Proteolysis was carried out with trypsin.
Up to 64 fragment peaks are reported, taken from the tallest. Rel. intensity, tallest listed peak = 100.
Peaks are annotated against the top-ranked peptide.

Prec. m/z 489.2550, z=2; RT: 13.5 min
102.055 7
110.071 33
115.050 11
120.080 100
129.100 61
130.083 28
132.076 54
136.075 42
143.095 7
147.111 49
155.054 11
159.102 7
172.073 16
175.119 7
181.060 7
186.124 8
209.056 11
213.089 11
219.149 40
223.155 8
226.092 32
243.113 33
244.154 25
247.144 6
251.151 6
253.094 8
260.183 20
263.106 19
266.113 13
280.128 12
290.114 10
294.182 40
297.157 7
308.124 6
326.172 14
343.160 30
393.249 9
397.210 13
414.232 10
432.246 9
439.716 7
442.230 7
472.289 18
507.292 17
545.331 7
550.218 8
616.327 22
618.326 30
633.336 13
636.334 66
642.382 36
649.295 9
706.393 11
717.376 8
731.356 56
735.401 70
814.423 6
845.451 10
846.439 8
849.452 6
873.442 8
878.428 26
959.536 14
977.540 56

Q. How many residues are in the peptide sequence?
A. Residues: 8.

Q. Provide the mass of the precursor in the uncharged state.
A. The value is 976.495 Da, the product of (m/z − 1.00728) and 2.

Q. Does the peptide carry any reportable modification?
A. Negative.

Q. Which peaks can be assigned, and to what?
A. 147.111 y1 +K | 294.182 y2 +F | 393.249 y3 +V | 507.292 y4 +N | 636.334 y5 +E | 735.401 y6 +V | 243.113 b2 +NQ | 618.326 y5-H2O | 845.451 y7-H2O | 846.439 y7-NH3 | 343.160 int VEN | 442.230 int VENV | 102.055 Imm-E | 120.080 Imm-F

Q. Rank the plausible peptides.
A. NQVENVFK (secure, 99%)